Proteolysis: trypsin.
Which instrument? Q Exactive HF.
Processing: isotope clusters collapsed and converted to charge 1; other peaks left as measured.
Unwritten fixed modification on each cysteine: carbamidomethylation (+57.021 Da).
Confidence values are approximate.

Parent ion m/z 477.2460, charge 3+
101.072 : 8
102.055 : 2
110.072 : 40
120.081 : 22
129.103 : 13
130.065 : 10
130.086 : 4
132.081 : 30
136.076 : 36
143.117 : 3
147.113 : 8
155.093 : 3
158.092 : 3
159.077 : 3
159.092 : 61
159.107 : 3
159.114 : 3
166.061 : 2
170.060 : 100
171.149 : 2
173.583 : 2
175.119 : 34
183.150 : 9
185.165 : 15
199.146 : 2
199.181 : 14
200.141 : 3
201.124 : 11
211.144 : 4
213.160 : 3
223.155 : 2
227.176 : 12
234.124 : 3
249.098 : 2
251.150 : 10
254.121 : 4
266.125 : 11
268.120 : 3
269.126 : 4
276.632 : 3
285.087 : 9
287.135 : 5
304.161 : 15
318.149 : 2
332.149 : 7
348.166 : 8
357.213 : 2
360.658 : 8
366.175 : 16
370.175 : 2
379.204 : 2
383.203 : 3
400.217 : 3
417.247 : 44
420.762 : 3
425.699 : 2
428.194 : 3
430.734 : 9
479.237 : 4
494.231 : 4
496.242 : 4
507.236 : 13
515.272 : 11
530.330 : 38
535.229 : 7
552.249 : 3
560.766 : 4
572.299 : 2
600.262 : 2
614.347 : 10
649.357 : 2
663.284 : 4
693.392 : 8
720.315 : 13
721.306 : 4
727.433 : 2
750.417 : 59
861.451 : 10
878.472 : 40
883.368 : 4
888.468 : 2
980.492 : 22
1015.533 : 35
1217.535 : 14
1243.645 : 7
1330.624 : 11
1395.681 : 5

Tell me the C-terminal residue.
Arginine, symbol R.

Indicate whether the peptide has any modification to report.
None to report.

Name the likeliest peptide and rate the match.
- WDIHQGYLLER - secure, 99%

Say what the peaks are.
mz,ion
175.119,y1 +R
304.161,y2 +E
417.247,y3 +L
530.330,y4 +L
693.392,y5 +Y
750.417,y6 +G
878.472,y7 +Q
1015.533,y8 +H
1243.645,y10 +DI
276.632,b4++
158.092,y1-NH3
287.135,y2-NH3
400.217,y3-NH3
861.451,y7-NH3
430.734,y7-H2O++
663.284,b5-NH3
332.149,b5-NH3++
720.315,b6-NH3
360.658,b6-NH3++
883.368,b7-NH3
199.181,int. LL-CO
223.155,int. IH-CO
227.176,int. LL
251.150,int. IH
266.125,int. HQ
366.175,int. DIH
101.072,Imm-Q
102.055,Imm-E
110.072,Imm-H
136.076,Imm-Y
159.092,Imm-W